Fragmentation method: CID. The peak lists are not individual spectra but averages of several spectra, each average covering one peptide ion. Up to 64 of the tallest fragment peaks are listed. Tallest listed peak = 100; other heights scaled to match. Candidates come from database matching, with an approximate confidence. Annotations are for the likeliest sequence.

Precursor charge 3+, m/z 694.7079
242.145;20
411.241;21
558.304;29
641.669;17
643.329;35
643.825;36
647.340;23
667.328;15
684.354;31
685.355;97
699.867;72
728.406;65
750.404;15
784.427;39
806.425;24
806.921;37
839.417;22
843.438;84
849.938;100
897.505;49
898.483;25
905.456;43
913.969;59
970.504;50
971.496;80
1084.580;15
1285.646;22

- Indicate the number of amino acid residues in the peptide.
  Length: 19 residues.

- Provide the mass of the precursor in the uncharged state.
  Computed: 2081.102 Da. Method: (m/z − 1.00728) × 3.

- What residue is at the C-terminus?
  Arginine, i.e. R.

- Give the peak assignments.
  * 849.94 = y15^2+
* 843.44 = y7
* 971.50 = y8
* 699.87 = y12^2+
* 728.41 = y6
* 913.97 = y16^2+
* 970.50 = y17^2+
* 905.46 = y16-NH3^2+
* 806.92 = y14^2+ M+1
* 643.83 = y11^2+ M+1
* 643.33 = y11^2+
* 684.35 = b7
* 558.30 = y4
* 806.43 = y14^2+
* 647.34 = y17^3+
* 1285.65 = y11
* 411.24 = y3
* 242.15 = int LQ
* 667.33 = b7-NH3
* 1084.58 = y9

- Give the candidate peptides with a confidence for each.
  AALQSNVLSNLQN[+0.9840]GLFHVR
ID confidence: 0.99